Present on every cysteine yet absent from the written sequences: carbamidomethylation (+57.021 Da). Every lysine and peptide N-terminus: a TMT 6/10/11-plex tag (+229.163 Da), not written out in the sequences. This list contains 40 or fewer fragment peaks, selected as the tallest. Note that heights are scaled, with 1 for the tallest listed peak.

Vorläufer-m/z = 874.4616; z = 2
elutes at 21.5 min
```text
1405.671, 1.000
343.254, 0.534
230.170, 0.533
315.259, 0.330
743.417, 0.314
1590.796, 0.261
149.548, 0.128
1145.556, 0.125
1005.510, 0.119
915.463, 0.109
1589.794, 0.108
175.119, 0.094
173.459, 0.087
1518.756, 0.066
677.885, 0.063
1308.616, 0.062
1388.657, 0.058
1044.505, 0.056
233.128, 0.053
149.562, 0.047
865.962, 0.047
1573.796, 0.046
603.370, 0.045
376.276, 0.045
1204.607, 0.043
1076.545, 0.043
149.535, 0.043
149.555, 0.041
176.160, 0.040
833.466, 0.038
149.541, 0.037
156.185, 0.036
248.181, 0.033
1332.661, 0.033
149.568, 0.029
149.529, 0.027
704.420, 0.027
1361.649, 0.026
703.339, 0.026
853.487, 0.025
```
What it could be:
1) LPYTEGDAQQLQR (0.99)
Molecular formula: C73[13C]4H123N20[15N]O25; Monoisotopic mass: 1746.9104 Da; Mass error: -1.0 ppm; Share of listed intensity explained: 73%; Bond coverage: 10 of 12; Precursor neutral mass: 1746.909 Da
Fragment annotation:
ion	m/z
y1	175.119
tag ion	230.170
a1	315.259
b1	343.254
b3	603.370
y12 2+	703.339
b4	704.420
y6	743.417
b5	833.466
y8	915.463
b7	1005.510
y9	1044.505
b8	1076.545
y10	1145.556
b9	1204.607
y11	1308.616
b10	1332.661
y12	1405.671
b12	1573.796

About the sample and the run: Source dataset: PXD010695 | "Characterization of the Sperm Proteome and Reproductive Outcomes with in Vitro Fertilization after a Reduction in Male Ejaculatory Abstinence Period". Sample from Homo sapiens. Sample details: material: sperm from semen; clinical group: normal. Digestion enzyme: trypsin. Acquisition details: instrument Orbitrap Fusion, fragmentation HCD.